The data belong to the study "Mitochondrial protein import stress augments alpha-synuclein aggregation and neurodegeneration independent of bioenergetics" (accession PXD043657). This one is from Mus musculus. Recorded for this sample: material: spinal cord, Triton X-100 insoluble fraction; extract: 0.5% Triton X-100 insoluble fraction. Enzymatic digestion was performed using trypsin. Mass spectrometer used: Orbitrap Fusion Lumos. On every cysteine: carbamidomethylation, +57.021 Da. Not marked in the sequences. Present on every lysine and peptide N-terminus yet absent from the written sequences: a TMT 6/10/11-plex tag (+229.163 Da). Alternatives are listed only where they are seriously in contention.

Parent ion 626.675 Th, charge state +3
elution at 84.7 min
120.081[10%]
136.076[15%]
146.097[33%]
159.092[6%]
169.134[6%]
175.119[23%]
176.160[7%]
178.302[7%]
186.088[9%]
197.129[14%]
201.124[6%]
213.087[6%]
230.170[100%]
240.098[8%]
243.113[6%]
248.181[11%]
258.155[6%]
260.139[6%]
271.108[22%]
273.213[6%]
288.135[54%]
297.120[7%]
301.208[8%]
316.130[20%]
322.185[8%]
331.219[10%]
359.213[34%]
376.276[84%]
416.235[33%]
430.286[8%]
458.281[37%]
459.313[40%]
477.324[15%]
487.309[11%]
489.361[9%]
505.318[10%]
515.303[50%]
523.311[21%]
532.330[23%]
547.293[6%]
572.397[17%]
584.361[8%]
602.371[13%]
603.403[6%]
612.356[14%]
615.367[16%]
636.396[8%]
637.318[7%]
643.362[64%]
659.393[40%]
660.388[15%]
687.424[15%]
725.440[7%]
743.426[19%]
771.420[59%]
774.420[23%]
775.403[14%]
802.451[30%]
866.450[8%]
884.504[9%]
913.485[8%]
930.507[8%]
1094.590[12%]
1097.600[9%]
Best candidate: EVGQQLQDDLM[+15.9949]K - almost certain, 99%
PTMs: oxidation on M11
Chemical formula: C74[13C]8H138N18[15N]2O27S
Intensity explained: 53%
Bond coverage: 10 of 11
Protein match: SLIT-ROBO Rho GTPase-activating protein 2 (Srgap2, Q91Z67)
Protein positions: 144-155
Protein's organism: Mus musculus
Neutral mass: 1877.003 Da
Residues whose order the peaks leave open: none
Labelled peaks:
  376.276 y1
  523.311 y2
  636.396 y3
  866.450 y5
  359.213 b1
  458.281 b2
  515.303 b3
  643.362 b4
  771.420 b5
  884.504 b6
  459.313 y2-CH4SO
  572.397 y3-CH4SO
  687.424 y4-CH4SO
  802.451 y5-CH4SO
  930.507 y6-CH4SO
  331.219 a1
  430.286 a2
  487.309 a3
  615.367 a4
  743.426 a5
  230.170 tag ion